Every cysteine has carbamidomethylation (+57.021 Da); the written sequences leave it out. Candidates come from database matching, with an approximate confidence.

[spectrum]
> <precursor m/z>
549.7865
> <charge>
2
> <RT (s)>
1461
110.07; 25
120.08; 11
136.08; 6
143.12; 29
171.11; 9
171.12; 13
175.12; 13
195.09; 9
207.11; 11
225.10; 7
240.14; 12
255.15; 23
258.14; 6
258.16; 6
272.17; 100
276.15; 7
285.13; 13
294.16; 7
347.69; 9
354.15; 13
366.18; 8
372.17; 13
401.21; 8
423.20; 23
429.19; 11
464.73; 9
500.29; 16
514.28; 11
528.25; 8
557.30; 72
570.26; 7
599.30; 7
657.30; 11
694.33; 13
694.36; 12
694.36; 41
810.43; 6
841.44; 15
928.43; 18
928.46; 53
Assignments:
  175.12 y1+
  272.17 y2+
  401.21 y3+
  500.29 y4+
  557.30 y5+
  694.36 y6+
  841.44 y7+
  928.46 y8+
  464.73 y8++
  514.28 y9++
  599.30 b6+
  255.15 y2-NH3+
  240.14 b3-H2O+
  195.09 int(HG)
  285.13 int(FH)
  354.15 int(SFH-H2O)
  372.17 int(SFH)
  423.20 int(HGVE)
  429.19 int(SFHG)
  110.07 immonium H
  120.08 immonium F
Match: AVSFHGVEPR
Probability correct: 99%
Formula: C49H75N15O14
Monoisotopic mass: 1097.5618 Da
Intensity explained: 72%
Cleavages seen: 9 of 9
Source protein: Testis-specific serine kinase substrate (Tsks, O54887)
Measured neutral mass: 1097.558 Da
Stretches of unproven order: none

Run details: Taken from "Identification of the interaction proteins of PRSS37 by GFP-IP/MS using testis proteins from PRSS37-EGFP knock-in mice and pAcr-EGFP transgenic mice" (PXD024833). organism=Mus musculus. Sample details: material: testis; genotype: PRSS37-EGFP knock-in heterozygous; extract: anti-GFP immunoprecipitation. The digesting enzyme was trypsin. Recorded on TripleTOF 5600.